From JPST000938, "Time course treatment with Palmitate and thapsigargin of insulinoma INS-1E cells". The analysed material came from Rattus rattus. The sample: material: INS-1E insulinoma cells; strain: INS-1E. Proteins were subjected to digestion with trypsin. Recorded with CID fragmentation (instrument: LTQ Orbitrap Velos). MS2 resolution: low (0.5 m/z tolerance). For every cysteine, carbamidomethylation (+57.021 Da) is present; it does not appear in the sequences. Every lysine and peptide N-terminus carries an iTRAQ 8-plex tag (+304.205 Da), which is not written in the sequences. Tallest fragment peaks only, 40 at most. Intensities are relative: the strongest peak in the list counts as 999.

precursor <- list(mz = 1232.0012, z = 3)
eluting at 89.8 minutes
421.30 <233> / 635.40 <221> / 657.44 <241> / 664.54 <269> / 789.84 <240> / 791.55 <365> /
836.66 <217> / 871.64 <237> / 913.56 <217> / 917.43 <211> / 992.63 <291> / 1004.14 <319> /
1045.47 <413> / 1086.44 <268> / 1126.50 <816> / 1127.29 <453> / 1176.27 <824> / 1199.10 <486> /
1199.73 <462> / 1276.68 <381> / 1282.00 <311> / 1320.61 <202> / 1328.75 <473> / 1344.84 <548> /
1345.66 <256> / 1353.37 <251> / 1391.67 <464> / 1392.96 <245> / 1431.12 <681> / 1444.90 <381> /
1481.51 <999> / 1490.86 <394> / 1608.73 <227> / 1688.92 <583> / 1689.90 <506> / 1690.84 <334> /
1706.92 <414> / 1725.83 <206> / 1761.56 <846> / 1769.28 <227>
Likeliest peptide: M(ox)LPQPYLLDPSITLGQYVQPQGVTVVDFVR
Confidence: possible, 60%
Peak annotations: 421.30 y3, 635.40 y5, 1344.84 y12, 1276.68 b8, 1391.67 b9, 1688.92 b12, 1126.50 b17²⁺, 917.43 y8-NH3, 1345.66 y12 iso1, 1689.90 b12 iso1